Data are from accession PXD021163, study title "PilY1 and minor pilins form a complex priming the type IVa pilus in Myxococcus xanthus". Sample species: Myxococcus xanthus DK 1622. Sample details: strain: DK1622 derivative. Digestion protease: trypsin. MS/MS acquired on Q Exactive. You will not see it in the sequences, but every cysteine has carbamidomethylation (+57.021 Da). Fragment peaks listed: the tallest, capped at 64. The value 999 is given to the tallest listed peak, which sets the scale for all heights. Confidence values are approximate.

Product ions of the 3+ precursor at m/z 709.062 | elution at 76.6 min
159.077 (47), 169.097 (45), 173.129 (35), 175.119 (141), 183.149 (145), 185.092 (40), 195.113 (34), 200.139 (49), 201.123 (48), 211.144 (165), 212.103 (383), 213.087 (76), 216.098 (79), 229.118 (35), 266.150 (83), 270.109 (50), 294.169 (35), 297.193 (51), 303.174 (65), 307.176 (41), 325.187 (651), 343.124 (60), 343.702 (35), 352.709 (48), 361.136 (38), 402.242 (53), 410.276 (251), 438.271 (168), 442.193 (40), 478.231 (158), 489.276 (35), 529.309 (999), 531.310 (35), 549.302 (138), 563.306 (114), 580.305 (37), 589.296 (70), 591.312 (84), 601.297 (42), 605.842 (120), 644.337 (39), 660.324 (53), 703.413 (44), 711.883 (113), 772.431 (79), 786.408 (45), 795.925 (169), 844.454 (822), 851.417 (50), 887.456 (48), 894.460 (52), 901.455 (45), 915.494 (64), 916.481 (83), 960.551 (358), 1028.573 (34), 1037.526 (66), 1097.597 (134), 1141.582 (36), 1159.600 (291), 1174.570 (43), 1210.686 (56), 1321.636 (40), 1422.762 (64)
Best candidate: LPNLPPAPDLPLDKDPGSLR - confident, 99%
Calculated mass: 2124.1579 Da
Matched intensity: 73%
Cleavages seen: 12 of 19
Observed mass: 2124.164 Da
Order taken from the database: L1-P2, P6-A7, P8-D9, P11-L12, P16-L19
Marked peaks: 529.31: y5, 844.45: y16++, 325.19: b3, 212.10: internal PN, 410.28: a4, 795.93: y15++, 438.27: b4, 211.14: b2, 478.23: internal PPAPD, 183.15: a2, 175.12: y1, 549.30: y10++, 1097.60: y10, 605.84: y11++, 711.88: y13++, 591.31: internal PPAPDL, 266.15: internal PPA, 772.43: y7, 213.09: internal PD, 915.49: b9, 1422.76: y13, 1210.69: y11, 297.19: a3, 270.11: internal DPG, 887.46: y8, 201.12: internal SL, 169.10: internal PA, 703.41: b7, 307.18: b3-H2O, 185.09: internal PD-CO, 644.34: y6, 173.13: internal SL-CO, 229.12: internal DL, 195.11: internal PP, 1028.57: b10